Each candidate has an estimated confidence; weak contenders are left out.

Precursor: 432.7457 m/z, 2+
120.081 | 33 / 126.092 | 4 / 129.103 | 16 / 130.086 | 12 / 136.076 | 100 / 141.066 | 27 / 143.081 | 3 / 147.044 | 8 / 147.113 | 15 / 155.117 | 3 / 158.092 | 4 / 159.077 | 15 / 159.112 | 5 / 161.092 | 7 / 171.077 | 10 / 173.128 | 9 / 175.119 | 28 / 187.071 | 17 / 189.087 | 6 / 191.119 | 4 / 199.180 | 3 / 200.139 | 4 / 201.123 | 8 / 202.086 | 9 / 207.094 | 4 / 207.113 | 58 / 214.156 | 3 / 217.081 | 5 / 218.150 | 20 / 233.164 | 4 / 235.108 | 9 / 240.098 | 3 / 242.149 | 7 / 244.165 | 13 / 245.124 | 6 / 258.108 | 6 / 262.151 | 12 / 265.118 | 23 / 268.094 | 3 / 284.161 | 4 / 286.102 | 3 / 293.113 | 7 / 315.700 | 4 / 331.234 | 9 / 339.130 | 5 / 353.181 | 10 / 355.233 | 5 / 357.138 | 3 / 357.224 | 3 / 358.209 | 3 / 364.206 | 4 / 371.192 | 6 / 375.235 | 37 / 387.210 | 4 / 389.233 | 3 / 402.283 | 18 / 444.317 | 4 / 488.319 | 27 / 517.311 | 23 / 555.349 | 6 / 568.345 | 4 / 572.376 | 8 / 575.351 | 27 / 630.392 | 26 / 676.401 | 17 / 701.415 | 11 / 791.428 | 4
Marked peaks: 147.113 -> y1; 218.150 -> y2; 331.234 -> y3; 444.317 -> y4; 572.376 -> y5; 701.415 -> y6; 293.113 -> b2; 129.103 -> y1-H2O; 130.086 -> y1-NH3; 200.139 -> y2-H2O; 201.123 -> y2-NH3; 555.349 -> y5-NH3; 265.118 -> a2; 353.181 -> int(EQL-H2O); 355.233 -> int(QLI); 371.192 -> int(EQL); 136.076 -> immonium Y
Proposed peptide: YEQLIAK (prob. 99%)
Modifications: none
Precursor error: +1.8 ppm
Explained intensity: 33%
Cleavages seen: 6 of 6
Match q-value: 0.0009
Source protein: Keratin, type I cytoskeletal 9 (KRT9, P35527)
Residues: 330-336
Precursor neutral mass: 863.477 Da
Termini: one end was not made by the enzyme
Order not shown by the fragments: none

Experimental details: The material is from Mus musculus. Sample conditions: material: kidney mitochondrial membranes; genotype: Ndufs4 knockout (-/-); health: Leigh syndrome model; time: age 4-5 weeks. Proteins were subjected to digestion with trypsin. Instrument used: Q Exactive HF. Fragmentation used: HCD.